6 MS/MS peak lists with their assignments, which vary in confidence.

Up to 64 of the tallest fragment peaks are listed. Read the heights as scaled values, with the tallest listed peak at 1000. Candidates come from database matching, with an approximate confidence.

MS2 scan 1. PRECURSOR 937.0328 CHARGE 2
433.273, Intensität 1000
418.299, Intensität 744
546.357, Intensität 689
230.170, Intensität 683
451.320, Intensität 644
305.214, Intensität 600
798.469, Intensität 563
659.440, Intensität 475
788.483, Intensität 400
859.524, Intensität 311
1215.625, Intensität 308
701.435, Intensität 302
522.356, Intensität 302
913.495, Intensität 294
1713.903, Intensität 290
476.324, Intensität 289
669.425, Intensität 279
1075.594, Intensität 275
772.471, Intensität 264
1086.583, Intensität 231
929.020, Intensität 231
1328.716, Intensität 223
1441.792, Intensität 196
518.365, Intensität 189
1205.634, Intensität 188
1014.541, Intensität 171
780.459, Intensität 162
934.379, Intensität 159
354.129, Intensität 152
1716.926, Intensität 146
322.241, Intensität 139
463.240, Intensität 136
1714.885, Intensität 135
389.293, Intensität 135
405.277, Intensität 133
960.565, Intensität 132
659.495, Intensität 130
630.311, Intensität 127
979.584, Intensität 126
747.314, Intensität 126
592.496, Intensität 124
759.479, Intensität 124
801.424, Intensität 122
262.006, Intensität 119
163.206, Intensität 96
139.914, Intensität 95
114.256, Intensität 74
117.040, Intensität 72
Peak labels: b(1) at 433.27; b(2) at 546.36; y(1) at 451.32; tag ion at 305.21; y(4) at 798.47; b(3) at 659.44; b(4) at 788.48; b(5) at 859.52; y(2) at 522.36; y(5) at 913.50; y(3) at 669.43; b(7) at 1075.59; a(2) at 518.37; y(6) at 1014.54; y(4)-H2O at 780.46; a(1) at 405.28; b(6) at 960.57
Peptide candidates:
- [TMTpro]-QLIEATN[Deamidated]EFAK[TMTpro]: 99%
Elemental formula: C72[13C]14H139N15[15N]4O26 | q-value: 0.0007 | Protein's organism: Mus musculus

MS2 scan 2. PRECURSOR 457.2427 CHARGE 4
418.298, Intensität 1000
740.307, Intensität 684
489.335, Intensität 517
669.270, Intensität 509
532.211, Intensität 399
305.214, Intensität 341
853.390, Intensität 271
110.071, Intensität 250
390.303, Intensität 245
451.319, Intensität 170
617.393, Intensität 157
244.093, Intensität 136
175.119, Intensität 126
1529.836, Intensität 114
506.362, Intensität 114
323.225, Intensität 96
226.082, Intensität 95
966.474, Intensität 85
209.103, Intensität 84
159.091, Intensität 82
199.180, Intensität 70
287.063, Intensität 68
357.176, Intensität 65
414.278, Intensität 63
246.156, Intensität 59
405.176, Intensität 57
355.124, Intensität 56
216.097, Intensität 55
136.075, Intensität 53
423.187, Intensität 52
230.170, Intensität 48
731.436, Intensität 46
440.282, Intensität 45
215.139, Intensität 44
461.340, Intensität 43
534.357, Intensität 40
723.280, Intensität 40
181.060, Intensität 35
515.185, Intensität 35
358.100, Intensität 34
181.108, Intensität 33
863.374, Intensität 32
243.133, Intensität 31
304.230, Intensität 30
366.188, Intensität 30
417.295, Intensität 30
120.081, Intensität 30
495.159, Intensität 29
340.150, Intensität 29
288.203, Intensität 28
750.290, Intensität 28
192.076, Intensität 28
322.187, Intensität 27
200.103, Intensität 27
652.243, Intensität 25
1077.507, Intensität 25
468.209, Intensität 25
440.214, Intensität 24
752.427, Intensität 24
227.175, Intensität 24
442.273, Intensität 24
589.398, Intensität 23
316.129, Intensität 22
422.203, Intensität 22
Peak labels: b(1) at 418.30; y(6) at 740.31; b(2) at 489.34; y(5) at 669.27; y(4) at 532.21; tag ion at 305.21; y(7) at 853.39; imm. H at 110.07; a(1) at 390.30; b(3) at 617.39; internal NE at 244.09; y(1) at 175.12; internal NE-H2O at 226.08; y(8) at 966.47; internal AH at 209.10; internal LI-CO at 199.18; internal HC[+45.9877] at 287.06; internal NEL at 357.18; y(2) at 246.16; internal NE-CO at 216.10; b(4) at 731.44; internal EL-CO at 215.14; a(2) at 461.34; y(6)-NH3 at 723.28; y(4)-NH3 at 515.19; internal AHC[+45.9877] at 358.10; internal AH-CO at 181.11; internal EL at 243.13; y(3)-NH3 at 366.19; internal AHC[+45.9877]H at 495.16; internal IAH at 322.19; internal AQ at 200.10; y(5)-NH3 at 652.24; y(9)-H2O at 1077.51; internal LI at 227.18; a(3) at 589.40
Peptide candidates:
- [+304.2071]-LAQNELIAHC[+45.9877]HAR: 90%
Protein's organism: Mus musculus

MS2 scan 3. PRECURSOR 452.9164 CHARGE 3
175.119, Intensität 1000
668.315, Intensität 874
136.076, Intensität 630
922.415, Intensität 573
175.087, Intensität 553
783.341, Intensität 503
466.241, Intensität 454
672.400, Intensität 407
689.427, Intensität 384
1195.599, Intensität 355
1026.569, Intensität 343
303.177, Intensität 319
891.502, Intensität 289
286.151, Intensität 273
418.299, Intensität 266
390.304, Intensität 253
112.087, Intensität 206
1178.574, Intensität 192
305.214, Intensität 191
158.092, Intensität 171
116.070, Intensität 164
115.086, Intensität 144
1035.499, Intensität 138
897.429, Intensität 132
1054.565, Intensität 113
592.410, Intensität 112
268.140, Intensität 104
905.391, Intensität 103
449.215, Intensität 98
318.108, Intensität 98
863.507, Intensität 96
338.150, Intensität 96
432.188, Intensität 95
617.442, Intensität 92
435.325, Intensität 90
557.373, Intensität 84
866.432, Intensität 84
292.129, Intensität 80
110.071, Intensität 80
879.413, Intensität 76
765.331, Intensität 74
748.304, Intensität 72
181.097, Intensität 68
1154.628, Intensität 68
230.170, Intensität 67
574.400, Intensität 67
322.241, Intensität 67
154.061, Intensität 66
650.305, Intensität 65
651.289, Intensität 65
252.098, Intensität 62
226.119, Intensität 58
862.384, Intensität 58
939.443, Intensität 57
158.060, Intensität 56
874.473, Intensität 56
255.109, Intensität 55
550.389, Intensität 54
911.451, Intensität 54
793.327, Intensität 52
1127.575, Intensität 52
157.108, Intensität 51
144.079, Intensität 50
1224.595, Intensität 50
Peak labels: y(1) at 175.12; y(4) at 668.32; imm. Y at 136.08; y(6)-NH3 at 922.42; y(5) at 783.34; y(3) at 466.24; b(3)-NH3 at 672.40; b(3) at 689.43; a(5) at 1026.57; y(2) at 303.18; b(4) at 891.50; y(2)-NH3 at 286.15; b(1) at 418.30; a(1) at 390.30; imm. R-NH3 at 112.09; tag ion at 305.21; y(1)-NH3 at 158.09; b(5) at 1054.57; y(3)-NH3 at 449.22; internal DW[Oxidation] at 318.11; a(4) at 863.51; b(2)-NH3 at 557.37; internal YQ at 292.13; y(5)-H2O at 765.33; b(2) at 574.40; y(4)-H2O at 650.31; y(4)-NH3 at 651.29; y(6) at 939.44; b(4)-NH3 at 874.47; y(1)-H2O at 157.11
Peptide candidates:
- [TMTpro]-IRDW[Oxidation]YQR: 90%
Elemental formula: C55[13C]7H94N16[15N]2O16 | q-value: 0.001

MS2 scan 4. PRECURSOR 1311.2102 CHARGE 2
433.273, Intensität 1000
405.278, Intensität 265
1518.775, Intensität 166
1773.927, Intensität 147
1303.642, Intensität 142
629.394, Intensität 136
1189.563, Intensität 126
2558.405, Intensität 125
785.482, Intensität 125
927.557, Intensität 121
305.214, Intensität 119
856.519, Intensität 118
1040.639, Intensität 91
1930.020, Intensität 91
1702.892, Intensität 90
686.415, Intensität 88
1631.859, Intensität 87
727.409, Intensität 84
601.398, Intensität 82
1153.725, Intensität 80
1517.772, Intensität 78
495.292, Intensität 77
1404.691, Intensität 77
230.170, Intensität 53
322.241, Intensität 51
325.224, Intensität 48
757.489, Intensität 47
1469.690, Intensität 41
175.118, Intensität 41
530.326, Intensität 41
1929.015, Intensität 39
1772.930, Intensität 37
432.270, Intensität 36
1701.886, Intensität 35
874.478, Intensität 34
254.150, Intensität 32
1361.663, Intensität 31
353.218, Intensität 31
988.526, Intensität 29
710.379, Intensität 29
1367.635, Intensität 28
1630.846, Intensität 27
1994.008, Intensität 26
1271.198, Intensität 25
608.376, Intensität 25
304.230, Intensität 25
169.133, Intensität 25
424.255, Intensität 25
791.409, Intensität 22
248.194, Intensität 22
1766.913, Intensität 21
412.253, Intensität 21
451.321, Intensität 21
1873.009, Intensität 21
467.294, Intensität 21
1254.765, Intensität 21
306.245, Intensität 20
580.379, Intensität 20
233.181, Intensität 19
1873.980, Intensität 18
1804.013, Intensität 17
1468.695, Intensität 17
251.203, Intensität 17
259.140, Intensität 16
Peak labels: b(1) at 433.27; a(1) at 405.28; y(11)-CH4SO at 1303.64; b(3) at 629.39; b(5) at 785.48; b(7) at 927.56; tag ion at 305.21; b(6) at 856.52; b(8) at 1040.64; b(4) at 686.42; y(7)-CH4SO at 727.41; a(3) at 601.40; b(9) at 1153.73; y(13)-CH4SO at 1517.77; internal PVGVAA at 495.29; y(12)-CH4SO at 1404.69; a(5) at 757.49; y(1) at 175.12; b(2) at 530.33; y(18)-CH4SO at 1929.02; y(16)-CH4SO at 1772.93; y(15)-CH4SO at 1701.89; y(8)-CH4SO at 874.48; internal PVG at 254.15; internal PVGV at 353.22; y(9)-CH4SO at 988.53; y(11) at 1367.64; y(14)-CH4SO at 1630.85; internal PVGVA at 424.26; y(7) at 791.41; b(10) at 1254.77; y(12) at 1468.70; y(2)-NH3 at 259.14
Peptide candidates:
- [TMTpro]-QPVGVAAIITPW[Dioxidation]NFPSAM[Oxidation]ITR: 65%
- [TMTpro]-QPVGVAAIITPW[Dioxidation]NFP[Oxidation]SAMITR: 20%
These differ only in where the modification sits.
Protein's organism: Mus musculus

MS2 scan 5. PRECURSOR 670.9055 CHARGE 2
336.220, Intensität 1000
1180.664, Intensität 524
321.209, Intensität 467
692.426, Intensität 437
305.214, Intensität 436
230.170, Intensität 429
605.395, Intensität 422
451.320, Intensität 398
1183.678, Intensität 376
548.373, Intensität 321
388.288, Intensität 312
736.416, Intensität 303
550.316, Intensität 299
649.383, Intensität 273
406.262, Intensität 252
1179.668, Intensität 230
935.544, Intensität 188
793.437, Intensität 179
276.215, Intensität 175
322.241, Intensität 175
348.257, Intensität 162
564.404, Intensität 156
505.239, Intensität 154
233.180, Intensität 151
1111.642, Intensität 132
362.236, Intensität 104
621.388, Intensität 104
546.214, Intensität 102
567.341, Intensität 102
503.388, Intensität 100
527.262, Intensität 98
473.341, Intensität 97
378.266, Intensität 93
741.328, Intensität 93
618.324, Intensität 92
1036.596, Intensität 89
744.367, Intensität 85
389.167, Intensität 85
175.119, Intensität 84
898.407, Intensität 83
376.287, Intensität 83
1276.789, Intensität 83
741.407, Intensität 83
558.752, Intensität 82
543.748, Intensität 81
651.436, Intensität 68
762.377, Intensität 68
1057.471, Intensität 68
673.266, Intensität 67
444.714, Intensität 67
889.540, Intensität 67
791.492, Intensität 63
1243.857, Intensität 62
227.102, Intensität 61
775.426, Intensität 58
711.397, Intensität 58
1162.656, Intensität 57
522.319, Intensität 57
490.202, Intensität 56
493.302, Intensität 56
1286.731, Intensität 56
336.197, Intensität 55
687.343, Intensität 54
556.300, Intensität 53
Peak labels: y(4) at 692.43; tag ion at 305.21; y(3) at 605.40; y(1) at 451.32; y(2) at 548.37; b(5) at 736.42; b(3) at 550.32; b(4) at 649.38; b(1) at 406.26; y(7) at 935.54; b(6) at 793.44; a(4) at 621.39; a(1) at 378.27; y(5) at 791.49; b(6)-H2O at 775.43; a(3) at 522.32
Peptide candidates:
- [TMTpro]-TGSVSGPK[TMTpro]: 99%
Elemental formula: C46[13C]14H103N11[15N]4O18 | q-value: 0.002 | Protein's organism: Mus musculus

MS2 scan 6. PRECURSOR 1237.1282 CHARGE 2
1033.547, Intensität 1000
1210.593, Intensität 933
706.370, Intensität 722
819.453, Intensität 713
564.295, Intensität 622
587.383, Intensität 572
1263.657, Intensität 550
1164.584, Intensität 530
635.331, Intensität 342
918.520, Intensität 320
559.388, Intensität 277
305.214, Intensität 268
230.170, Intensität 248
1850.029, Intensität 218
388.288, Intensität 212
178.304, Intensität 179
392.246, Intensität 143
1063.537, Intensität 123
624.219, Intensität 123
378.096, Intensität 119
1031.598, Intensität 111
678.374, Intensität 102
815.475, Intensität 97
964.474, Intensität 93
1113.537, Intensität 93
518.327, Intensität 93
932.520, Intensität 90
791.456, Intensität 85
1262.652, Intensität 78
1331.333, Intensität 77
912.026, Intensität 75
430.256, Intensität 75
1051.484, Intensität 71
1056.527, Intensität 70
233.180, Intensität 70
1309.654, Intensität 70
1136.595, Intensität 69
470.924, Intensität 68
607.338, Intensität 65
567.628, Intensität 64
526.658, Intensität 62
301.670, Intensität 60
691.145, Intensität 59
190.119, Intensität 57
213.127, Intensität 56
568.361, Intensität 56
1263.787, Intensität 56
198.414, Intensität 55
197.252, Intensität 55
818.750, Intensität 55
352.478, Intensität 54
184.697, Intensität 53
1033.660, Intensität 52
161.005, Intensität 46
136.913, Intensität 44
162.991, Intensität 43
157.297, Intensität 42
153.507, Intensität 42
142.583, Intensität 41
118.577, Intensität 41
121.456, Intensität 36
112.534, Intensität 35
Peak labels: b(8) at 1033.55; y(8) at 1210.59; b(5) at 706.37; b(6) at 819.45; b(3) at 564.30; internal PGK[+304.2071] at 587.38; b(10) at 1263.66; b(9) at 1164.58; b(4) at 635.33; b(7) at 918.52; tag ion at 305.21; b(13) at 1850.03; b(1) at 392.25; y(5) at 624.22; internal PMC[+45.9877] at 378.10; a(5) at 678.37; internal PGK[+304.2071]PM at 815.48; internal PGK[+304.2071]PMC[+45.9877] at 964.47; y(7) at 1113.54; a(6) at 791.46; y(6) at 1056.53; y(9) at 1309.65; a(9) at 1136.60; a(4) at 607.34
Peptide candidates:
- [+304.2071]-SGDAAIVDMVPGK[+304.2071]PMC[+45.9877]VE: 90%
Protein's organism: Mus musculus

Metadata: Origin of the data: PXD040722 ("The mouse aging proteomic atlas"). Material from Mus musculus was analysed. Protease: trypsin. These spectra were measured on Orbitrap Fusion Lumos.